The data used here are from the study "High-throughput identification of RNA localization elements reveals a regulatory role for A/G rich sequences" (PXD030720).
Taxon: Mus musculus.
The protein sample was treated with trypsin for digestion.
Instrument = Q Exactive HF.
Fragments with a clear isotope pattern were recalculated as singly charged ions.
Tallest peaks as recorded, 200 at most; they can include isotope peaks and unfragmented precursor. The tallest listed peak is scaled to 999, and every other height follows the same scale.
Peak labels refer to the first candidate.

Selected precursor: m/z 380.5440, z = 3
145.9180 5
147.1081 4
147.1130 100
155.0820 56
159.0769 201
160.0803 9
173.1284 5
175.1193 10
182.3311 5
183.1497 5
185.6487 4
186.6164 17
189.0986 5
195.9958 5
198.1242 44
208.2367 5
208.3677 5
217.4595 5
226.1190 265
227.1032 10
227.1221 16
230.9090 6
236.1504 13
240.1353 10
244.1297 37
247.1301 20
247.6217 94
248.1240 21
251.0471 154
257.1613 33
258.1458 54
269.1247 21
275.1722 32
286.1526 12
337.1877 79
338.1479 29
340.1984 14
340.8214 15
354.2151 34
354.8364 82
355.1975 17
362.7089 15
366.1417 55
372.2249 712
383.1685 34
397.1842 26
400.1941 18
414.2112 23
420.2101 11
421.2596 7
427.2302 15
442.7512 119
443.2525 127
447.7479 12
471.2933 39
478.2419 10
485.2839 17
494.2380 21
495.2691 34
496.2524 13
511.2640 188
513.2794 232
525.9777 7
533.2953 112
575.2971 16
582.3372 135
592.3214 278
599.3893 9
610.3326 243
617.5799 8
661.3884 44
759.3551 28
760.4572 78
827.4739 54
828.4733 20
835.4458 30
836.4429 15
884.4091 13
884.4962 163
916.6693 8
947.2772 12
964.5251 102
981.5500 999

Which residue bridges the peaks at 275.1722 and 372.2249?
Peak-to-peak difference 97.0527; matches proline (P), residue mass 97.0528.

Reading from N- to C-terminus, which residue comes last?
K (lysine).

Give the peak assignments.
147.11 y1, 275.17 y2, 372.22 y3, 186.62 y3^2+, 471.29 y4, 236.15 y4^2+, 599.39 y5, 827.47 y8, 884.50 y9, 442.75 y9^2+, 981.55 y10, 159.08 b2, 257.16 y2-18, 258.15 y2-17, 354.22 y3-18, 355.20 y3-17, 964.53 y10-17, 155.08 internal PG, 198.12 internal PQ-28, 226.12 internal PQ, 269.12 internal PGGG, 383.17 internal PGGGN, 511.26 internal PGGGNK, 160.08 b2 13C, 227.12 internal PQ 13C, 443.25 y9^2+ 13C, 828.47 y8 13C

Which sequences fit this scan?
SAPGGGNKVPQK
Probability: 99%

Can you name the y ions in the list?
y1, y2, y3, y4, y5, y8, y9 and y10.

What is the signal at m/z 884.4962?
That's y9 at m/z 884.4962, in other words the last 9 residues (GGGNKVPQK), charge 1+.

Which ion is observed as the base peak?
That peak, m/z 981.5500, is y10: the last 10 residues (PGGGNKVPQK), charge 1+.

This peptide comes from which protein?
Nucleophosmin (Npm1, Q61937), residues 143 to 154.